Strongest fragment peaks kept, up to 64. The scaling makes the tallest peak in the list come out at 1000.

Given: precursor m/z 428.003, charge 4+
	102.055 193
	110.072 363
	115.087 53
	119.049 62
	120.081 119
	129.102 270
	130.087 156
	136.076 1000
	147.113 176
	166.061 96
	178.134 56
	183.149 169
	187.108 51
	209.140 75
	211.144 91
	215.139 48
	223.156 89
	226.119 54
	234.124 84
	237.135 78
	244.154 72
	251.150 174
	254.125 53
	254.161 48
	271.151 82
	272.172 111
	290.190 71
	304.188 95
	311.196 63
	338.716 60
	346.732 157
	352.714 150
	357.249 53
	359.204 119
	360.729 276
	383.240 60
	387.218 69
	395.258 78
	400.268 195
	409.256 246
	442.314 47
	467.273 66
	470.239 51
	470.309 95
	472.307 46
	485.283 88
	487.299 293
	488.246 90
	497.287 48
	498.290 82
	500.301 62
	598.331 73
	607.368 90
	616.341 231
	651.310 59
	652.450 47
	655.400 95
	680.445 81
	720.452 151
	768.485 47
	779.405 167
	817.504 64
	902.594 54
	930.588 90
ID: LHIRTVPLYESPRK
Chance of being right: 99%
Mods: none
Formula: C78H129N23O20
Monoisotopic mass: 1707.9784 Da
Cleavages seen: 9 of 13
Protein match: DNA damage-binding protein 1 (Ddb1, Q3U1J4)
Species: Mus musculus
Neutral mass: 1707.983 Da
Order not fixed by the main ion series: L1-H2, I3-T5, P12-R13
Identified fragments: 147.11: y1, 400.27: y3, 487.30: y4, 244.15: y4++, 616.34: y5, 779.41: y6, 251.15: b2, 311.20: b5++, 720.45: b6, 360.73: b6++, 817.50: b7, 409.26: b7++, 930.59: b8, 129.10: y1-H2O, 130.09: y1-NH3, 383.24: y3-NH3, 598.33: y5-H2O, 223.16: a2, 902.59: a8, 183.15: int(PL-CO), 211.14: int(PL), 254.16: int(PR), 470.24: int(ESPR), 470.31: int(IRTV), 102.06: imm. E, 110.07: imm. H, 136.08: imm. Y

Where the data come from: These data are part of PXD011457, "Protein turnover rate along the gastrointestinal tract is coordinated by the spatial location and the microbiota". In terms of species, the sample is from Mus musculus. Recorded for this sample: fraction: SAX fraction pH 11. The digesting enzyme was trypsin. Fragmentation was carried out by HCD.